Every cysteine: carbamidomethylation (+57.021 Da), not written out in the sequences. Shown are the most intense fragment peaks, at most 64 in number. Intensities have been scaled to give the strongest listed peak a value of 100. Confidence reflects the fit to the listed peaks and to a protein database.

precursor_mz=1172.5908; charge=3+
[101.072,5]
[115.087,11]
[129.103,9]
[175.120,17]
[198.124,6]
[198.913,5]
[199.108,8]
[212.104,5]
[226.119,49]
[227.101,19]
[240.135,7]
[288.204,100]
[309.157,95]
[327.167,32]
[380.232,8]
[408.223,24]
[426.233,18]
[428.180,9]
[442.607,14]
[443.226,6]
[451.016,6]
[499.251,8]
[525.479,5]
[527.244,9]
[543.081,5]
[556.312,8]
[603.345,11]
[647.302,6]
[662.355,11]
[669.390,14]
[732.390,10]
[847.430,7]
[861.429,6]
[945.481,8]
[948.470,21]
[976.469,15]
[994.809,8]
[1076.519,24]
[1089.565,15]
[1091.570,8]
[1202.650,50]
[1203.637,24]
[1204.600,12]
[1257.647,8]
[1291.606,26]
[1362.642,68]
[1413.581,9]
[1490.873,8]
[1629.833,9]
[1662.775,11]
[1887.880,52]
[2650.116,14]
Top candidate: VSAEFKGQEILPQTVPESNVASQQSEESLDIR, probability 99%
Elemental formula: C150H243N41O56 | Error: +2.2 ppm | Intensity explained: 72% | Cleavages seen: 17 of 31 | From protein: CheR methyltransferase, SAM binding domain protein (cheR, A0A0B7GXL6) | Precursor neutral mass: 3514.751 Da | Order not fixed by the main ion series: V1-A3, E4-K6, G7-Q8, P12-E17, S18-V20, S28-D30
What each peak is: 175.12 = y1 +R, 288.20 = y2 +I, 603.35 = y5 +SLD, 732.39 = y6 +E, 861.43 = y7 +E, 948.47 = y8 +S, 1076.52 = y9 +Q, 1204.60 = y10 +Q, 1291.61 = y11 +S, 1362.64 = y12 +A, 1662.78 = y15 +SNV, 1629.83 = y29^2+, 662.36 = b6, 847.43 = b8 +GQ, 976.47 = b9 +E, 1089.57 = b10 +I, 1202.65 = b11 +L, 240.14 = b3-H2O, 198.12 = internal-PQ-CO, 199.11 = internal-PE-CO, 226.12 = internal-PQ, 227.10 = internal-PE, 309.16 = internal-PQT-H2O, 327.17 = internal-PQT, 426.23 = internal-PQTV, 428.18 = internal-PESN, 443.23 = internal-KGQE, 527.24 = internal-PESNV, 101.07 = immonium Q

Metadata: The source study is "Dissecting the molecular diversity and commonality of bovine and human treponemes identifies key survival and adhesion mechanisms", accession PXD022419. Conditions of this sample: material: cell pellet. Enzyme: trypsin. Source instrument: Q Exactive.